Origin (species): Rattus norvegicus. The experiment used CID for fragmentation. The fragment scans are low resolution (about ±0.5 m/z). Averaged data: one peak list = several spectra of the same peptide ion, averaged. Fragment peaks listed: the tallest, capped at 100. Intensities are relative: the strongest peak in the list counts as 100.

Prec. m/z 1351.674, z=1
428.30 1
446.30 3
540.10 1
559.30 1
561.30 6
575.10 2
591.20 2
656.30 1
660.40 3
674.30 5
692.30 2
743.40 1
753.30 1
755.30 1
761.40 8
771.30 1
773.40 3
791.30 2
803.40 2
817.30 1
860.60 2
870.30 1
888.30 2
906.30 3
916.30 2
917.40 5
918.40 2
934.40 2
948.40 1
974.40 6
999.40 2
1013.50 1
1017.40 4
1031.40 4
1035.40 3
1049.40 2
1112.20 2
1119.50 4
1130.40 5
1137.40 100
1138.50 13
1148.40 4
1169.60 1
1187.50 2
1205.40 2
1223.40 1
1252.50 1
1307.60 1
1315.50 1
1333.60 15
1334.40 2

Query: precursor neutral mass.
The calculation (m/z − 1.00728) × 1 returns 1350.667 Da.

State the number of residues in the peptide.
Peptide length = 13 residues.

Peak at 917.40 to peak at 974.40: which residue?
The match is glycine (G): gap 57.00, residue mass 57.02.

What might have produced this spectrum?
VDYGGVTVDELGK
P(correct): 0.99

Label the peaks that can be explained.
674.30 b(7)-H2O, 761.40 y(7), 917.40 y(9), 918.40 y(9) isotope, 974.40 y(10), 1017.40 b(10)-H2O, 1130.40 b(11)-H2O, 1137.40 y(11), 1138.50 y(11) isotope, 1187.50 b(12)-H2O, 1333.60 p-H2O

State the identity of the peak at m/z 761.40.
Peak at m/z 761.40, assigned y(7): the last 7 residues (TVDELGK), charge 1+.

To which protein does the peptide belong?
Phosphatidylethanolamine-binding protein 1 (Pebp1, P31044), residues 27 to 39.

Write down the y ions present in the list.
y7, y9, y10 and y11.